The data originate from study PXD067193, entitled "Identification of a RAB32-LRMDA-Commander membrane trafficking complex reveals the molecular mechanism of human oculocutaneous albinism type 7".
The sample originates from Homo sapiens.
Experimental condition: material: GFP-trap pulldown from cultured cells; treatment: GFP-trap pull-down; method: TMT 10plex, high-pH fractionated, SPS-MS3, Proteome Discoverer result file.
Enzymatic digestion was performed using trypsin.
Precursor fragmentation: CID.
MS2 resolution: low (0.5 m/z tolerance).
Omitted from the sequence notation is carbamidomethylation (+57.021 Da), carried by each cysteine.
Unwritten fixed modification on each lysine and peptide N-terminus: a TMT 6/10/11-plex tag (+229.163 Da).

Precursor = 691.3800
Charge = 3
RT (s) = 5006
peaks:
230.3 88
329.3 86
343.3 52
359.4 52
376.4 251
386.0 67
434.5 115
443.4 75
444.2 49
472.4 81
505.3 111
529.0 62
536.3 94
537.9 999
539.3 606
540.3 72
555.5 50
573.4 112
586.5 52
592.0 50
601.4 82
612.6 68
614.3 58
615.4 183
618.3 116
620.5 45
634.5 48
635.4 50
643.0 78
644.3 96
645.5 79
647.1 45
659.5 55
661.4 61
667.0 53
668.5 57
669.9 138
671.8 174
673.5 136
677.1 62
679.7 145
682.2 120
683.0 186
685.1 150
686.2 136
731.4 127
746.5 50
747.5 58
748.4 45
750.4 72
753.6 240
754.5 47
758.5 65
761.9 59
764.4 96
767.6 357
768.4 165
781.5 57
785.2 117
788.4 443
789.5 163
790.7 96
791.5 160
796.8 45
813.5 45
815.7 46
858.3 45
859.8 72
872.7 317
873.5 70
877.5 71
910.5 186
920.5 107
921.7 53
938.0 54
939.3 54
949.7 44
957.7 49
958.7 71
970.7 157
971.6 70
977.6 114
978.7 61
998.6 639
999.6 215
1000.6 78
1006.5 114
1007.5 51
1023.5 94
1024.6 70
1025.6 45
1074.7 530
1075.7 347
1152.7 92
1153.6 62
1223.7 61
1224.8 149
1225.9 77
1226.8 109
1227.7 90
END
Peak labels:
537.9 → y10++
998.6 → b9
539.3 → y5
1074.7 → y10
788.4 → b7
767.6 → b14++
1075.7 → y10 M+1
872.7 → b16++
999.6 → b9 M+1
671.8 → y13++
789.5 → b7 M+1
685.1 → b13-H2O++
731.4 → b6
977.6 → y9
573.4 → b4
920.5 → y8
644.3 → b5
1152.7 → b11
329.3 → y3
643.0 → y12++
540.3 → y5 M+1
750.4 → y15++
1153.6 → b11 M+1
978.7 → y9 M+1
921.7 → y8 M+1
949.7 → b18++
Leading candidate: GASQASGPLPGPHFPLPGR
Estimated confidence: almost certain
Also possible: none in contention
Mass error: +0.8 ppm | Matched intensity: 49% | Cleavages seen: 10 of 18 | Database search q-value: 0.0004 | From protein: Thyroid receptor-interacting protein 6 (TRIP6, Q15654) | Protein positions: 187-205 | Organism: Homo sapiens